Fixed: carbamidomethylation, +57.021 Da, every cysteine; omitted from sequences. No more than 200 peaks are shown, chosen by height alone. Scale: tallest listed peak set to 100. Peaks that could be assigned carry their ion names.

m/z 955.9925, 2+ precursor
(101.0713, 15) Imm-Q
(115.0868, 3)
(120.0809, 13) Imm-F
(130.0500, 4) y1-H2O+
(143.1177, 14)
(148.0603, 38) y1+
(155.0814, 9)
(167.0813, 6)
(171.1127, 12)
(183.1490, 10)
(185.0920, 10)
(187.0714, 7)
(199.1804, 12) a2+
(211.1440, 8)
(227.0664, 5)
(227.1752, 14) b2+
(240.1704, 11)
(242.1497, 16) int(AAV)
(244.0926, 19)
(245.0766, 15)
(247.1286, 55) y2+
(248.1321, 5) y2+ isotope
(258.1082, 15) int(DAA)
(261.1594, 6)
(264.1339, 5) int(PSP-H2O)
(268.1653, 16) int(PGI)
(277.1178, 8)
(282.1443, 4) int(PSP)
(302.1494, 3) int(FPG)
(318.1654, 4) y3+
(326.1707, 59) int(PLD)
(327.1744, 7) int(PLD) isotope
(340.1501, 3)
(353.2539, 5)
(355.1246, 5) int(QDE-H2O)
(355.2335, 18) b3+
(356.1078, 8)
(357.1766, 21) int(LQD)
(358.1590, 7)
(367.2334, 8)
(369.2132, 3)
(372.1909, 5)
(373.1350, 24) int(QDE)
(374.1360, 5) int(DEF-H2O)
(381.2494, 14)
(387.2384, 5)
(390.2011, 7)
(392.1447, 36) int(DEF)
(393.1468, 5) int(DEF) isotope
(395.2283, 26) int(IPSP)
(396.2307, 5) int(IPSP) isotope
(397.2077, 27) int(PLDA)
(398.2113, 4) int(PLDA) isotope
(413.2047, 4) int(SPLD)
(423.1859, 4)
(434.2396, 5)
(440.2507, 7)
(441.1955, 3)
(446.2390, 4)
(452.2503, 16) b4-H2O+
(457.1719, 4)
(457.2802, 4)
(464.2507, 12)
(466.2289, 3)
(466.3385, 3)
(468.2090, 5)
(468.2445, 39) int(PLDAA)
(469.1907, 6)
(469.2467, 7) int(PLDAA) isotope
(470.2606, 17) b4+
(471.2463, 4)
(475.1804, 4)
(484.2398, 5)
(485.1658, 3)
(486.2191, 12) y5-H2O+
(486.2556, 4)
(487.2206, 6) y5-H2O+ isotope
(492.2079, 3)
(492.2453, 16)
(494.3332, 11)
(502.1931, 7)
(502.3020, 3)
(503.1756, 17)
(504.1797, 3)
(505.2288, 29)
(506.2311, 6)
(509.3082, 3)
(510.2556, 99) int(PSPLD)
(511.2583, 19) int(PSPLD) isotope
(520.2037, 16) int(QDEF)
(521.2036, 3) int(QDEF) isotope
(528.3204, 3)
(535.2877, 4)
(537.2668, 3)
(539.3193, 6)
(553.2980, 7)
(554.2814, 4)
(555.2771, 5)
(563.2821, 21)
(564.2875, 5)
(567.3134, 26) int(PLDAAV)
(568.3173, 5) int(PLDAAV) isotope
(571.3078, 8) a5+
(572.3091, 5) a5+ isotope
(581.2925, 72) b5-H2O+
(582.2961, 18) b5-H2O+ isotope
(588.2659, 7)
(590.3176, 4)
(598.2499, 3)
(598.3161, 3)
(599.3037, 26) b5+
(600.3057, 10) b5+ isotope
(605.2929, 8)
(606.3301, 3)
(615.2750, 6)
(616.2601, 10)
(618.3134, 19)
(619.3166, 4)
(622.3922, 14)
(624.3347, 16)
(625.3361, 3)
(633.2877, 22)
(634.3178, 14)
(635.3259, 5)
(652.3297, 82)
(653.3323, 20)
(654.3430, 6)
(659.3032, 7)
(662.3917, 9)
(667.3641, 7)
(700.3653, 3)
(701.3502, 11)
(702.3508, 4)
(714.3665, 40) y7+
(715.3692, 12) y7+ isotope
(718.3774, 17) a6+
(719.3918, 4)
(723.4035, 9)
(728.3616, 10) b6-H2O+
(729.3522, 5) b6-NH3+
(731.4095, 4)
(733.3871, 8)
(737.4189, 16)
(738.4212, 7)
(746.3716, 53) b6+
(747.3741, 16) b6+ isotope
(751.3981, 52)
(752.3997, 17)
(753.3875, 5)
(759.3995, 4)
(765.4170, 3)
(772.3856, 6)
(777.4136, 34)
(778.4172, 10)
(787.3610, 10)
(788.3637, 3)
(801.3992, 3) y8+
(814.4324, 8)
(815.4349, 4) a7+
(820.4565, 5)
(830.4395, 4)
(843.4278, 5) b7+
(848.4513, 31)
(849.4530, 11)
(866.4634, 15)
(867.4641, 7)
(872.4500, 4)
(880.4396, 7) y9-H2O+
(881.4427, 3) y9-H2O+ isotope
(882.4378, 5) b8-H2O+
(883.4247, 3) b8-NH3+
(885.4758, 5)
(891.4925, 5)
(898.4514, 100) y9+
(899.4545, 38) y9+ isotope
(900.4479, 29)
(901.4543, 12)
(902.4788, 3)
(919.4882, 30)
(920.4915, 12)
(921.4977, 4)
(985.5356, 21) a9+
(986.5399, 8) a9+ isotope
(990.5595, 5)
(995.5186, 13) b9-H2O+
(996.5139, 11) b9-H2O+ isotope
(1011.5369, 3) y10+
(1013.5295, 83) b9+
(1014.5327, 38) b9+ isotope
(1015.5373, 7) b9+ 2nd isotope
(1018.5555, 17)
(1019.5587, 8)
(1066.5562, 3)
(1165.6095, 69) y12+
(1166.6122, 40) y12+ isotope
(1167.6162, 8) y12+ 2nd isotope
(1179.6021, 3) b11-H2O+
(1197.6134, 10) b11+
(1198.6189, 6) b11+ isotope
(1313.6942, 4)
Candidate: LLQDEFPGIPSPLDAAVE
How sure: confident, 99%
Modified residues: none
Elemental formula: C87H135N19O29
Mass error: +1.6 ppm
Bond coverage: 13 of 17
From protein: Hemopexin (HPX, P02790)
Location: 131-148
Species: Homo sapiens
Measured neutral mass: 1909.970 Da
Residues whose order the peaks leave open: P12-A15

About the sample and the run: The material is from Homo sapiens. Tandem mass spectra were obtained by HCD.